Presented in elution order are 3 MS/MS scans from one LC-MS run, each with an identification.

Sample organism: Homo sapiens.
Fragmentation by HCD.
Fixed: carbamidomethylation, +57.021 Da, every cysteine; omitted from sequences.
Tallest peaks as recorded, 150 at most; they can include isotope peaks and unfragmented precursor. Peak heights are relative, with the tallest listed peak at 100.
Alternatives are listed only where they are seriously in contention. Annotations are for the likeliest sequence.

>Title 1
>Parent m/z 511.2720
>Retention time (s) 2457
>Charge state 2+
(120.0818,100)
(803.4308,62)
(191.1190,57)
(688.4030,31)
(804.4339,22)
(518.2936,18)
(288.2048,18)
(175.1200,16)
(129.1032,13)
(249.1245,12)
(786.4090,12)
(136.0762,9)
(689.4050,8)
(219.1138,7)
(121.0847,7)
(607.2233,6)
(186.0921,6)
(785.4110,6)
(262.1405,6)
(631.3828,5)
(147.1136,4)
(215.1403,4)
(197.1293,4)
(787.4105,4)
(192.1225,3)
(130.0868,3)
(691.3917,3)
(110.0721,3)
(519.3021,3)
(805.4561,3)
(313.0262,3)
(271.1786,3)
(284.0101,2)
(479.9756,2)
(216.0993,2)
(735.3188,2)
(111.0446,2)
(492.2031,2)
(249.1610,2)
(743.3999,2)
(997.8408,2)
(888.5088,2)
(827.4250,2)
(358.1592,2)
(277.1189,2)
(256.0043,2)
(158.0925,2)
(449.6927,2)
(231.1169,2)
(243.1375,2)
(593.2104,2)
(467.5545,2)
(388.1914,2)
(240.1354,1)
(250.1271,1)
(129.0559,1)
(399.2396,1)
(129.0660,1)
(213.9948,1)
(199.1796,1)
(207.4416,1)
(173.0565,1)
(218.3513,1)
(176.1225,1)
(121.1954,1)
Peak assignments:
120.08  imm(F)
121.08  imm(F) 13C
158.09  y1-NH3
173.06  int N[Deamidated]G
175.12  y1
176.12  y1 13C
191.12  a2
192.12  a2 13C
197.13  int LT-H2O
215.14  int LT
219.11  b2
243.14  int EL
271.18  y2-NH3
288.20  y2
399.24  y3-H2O
518.29  y4
519.30  y4 13C
631.38  y5
688.40  y6
689.41  y6 13C
786.41  y7-NH3
787.41  y7-NH3 13C
803.43  y7
804.43  y7 13C
Possible identities:
- AFN[Deamidated]GLTELR (99%)
Explained intensity: 76%; Bonds covered: 6 of 8

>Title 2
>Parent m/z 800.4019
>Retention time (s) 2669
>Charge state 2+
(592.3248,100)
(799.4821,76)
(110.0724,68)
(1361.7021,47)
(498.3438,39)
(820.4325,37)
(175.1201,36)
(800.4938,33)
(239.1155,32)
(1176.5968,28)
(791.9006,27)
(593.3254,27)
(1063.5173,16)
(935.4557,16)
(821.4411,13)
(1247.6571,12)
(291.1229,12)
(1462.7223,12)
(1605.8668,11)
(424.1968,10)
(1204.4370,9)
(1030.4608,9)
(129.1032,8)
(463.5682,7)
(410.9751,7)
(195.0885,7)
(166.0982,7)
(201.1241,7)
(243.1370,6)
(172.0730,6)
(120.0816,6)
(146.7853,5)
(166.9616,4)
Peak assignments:
110.07  imm(H)
120.08  imm(F)
172.07  int GN
175.12  y1
239.12  b2
424.20  b4
592.32  y5
593.33  y5 13C
791.90  prec-NH3 2+
820.43  y7
821.44  y7 13C
935.46  y8
1063.52  y9
1176.60  y10
1247.66  y11
1361.70  y12
1462.72  y13
Possible identities:
- HTNALQDLDGNVFR (99%)
Explained intensity: 67%; Bonds covered: 9 of 13

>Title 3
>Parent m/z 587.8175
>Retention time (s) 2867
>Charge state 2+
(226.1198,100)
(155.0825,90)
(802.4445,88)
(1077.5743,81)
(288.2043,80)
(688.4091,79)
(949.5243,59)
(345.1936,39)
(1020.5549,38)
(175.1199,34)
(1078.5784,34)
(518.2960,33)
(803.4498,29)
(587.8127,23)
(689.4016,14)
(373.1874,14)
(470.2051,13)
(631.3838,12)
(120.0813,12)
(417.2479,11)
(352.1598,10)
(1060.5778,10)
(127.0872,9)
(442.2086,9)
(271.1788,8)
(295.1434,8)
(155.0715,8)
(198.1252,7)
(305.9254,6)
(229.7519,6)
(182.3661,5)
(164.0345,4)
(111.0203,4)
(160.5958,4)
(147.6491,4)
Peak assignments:
120.08  imm(F)
127.09  a2
155.08  b2
175.12  y1
198.13  a3
226.12  b3
271.18  y2-NH3
288.20  y2
345.19  a4
373.19  b4
417.25  y3
470.21  b5-NH3
518.30  y4
631.38  y5
688.41  y6
802.44  y7
803.45  y7 13C
949.52  y8
1020.55  y9
1077.57  y10
1078.58  y10 13C
Possible identities:
- PGAFNGLTELR (99%)
Explained intensity: 88%; Bonds covered: 10 of 10